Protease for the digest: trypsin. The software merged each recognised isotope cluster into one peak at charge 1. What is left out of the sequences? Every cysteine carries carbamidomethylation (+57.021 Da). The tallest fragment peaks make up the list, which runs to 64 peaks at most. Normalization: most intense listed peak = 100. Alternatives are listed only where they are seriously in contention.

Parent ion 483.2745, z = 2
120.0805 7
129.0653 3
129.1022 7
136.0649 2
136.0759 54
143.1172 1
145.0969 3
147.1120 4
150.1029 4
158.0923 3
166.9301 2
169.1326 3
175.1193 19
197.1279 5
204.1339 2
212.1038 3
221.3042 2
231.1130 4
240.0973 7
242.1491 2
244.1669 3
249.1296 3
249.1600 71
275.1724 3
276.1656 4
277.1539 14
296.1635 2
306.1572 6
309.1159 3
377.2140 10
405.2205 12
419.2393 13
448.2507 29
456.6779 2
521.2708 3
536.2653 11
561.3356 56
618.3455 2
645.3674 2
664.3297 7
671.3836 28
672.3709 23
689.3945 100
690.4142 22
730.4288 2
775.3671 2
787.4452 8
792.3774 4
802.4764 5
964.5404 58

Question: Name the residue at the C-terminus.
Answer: R = arginine.

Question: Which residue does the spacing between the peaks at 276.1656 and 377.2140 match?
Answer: The interval measures 101.0484 and matches threonine (T), residue mass 101.0477.

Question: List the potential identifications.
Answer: YIQLATTR [almost certain, 99%]

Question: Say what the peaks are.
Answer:
- 175.1193: y(1)
- 276.1656: y(2)
- 377.2140: y(3)
- 448.2507: y(4)
- 561.3356: y(5)
- 689.3945: y(6)
- 802.4764: y(7)
- 277.1539: b(2)
- 158.0923: y(1)-NH3
- 671.3836: y(6)-H2O
- 672.3709: b(6)-H2O
- 249.1600: a(2)
- 242.1491: internal IQ
- 136.0759: Imm-Y

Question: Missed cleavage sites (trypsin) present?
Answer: None were missed.

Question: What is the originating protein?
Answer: Adenylyl cyclase-associated protein (LOC118271515, A0A9R0D7G0, Spodoptera frugiperda), residues 380 to 387; the same sequence is also encoded elsewhere (other genes: 2).